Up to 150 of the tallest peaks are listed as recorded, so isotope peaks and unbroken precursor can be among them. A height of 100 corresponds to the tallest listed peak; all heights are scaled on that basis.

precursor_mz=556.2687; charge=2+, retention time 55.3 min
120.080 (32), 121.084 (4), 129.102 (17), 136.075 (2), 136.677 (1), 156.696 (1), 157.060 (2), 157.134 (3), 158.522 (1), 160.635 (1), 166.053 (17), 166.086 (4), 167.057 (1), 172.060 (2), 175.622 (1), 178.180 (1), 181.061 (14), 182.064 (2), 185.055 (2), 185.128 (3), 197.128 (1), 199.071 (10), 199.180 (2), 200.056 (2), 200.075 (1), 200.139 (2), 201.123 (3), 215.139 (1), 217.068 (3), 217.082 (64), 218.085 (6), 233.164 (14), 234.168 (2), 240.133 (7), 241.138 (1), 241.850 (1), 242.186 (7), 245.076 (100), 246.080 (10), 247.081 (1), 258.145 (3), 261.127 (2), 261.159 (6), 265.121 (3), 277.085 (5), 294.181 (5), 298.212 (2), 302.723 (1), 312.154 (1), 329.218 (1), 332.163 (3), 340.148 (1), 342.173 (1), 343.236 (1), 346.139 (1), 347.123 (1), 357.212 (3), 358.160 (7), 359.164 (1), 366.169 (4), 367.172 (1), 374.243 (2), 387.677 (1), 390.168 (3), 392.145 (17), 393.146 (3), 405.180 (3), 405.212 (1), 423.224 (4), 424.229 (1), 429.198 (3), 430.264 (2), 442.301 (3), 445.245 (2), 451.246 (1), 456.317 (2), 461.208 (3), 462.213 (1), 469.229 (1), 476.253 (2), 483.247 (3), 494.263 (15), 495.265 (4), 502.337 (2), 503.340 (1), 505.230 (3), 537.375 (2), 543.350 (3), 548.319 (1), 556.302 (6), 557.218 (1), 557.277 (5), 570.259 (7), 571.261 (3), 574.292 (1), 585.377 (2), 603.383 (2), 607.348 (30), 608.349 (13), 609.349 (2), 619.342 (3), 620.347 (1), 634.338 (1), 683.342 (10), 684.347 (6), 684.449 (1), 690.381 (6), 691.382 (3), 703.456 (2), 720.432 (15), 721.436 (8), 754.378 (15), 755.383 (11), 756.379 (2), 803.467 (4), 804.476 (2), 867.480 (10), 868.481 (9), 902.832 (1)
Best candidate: DELALM(+15.99)EKF - confident
Mods: oxidation on M6; Formula: C49H78N10O17S; Mass error: -3.5 ppm; Share of listed intensity explained: 53%; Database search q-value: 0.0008; Protein: Tumor necrosis factor alpha-induced protein 8 (TNFAIP8, O95379); Protein's organism: Homo sapiens
Assignments:
imm F	120.080
imm F iso1	121.084
int LA-CO	157.134
y1	166.086
int LA	185.128
a2	217.082
a2 iso1	218.085
int EK-H2O	240.133
int EK-H2O iso1	241.138
b2	245.076
b2 iso1	246.080
b2 iso2	247.081
int EK	258.145
int LM(+15.99)	261.127
int M(+15.99)E	277.085
y2	294.181
int LAL	298.212
int ALM(+15.99)	332.163
b3-H2O	340.148
y5^2+	342.173
b3	358.160
b3 iso1	359.164
int LM(+15.99)E	390.168
int M(+15.99)EK	405.180
y3-H2O	405.212
y3	423.224
y3 iso1	424.229
b4	429.198
int LALM(+15.99)	445.245
int ALM(+15.99)E	461.208
int ALM(+15.99)E iso1	462.213
y4	570.259
y4 iso1	571.261
y5-CH4SO	619.342
y5-CH4SO iso1	620.347
y5	683.342
y5 iso1	684.347
y6-CH4SO	690.381
y6-CH4SO iso1	691.382
y6	754.378
y6 iso1	755.383
y7-CH4SO	803.467
y7-CH4SO iso1	804.476
Probably mixed in: DEFIIKTVM(+15.99) (2+), giving y1 166.053, y2 265.121, y3 366.169, b3 392.145, y4 494.263, b4 505.230, y5 607.348, y6 720.432

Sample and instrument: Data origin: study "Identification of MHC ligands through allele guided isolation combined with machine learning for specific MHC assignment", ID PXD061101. The sample derives from Homo sapiens. Sample details: strain: LP-1; material: cell line MHC class I immunopeptides; extract: sequential acetonitrile elution (mix). The spectra come from peptides that were not subjected to protease digestion. Acquired on Q Exactive with HCD.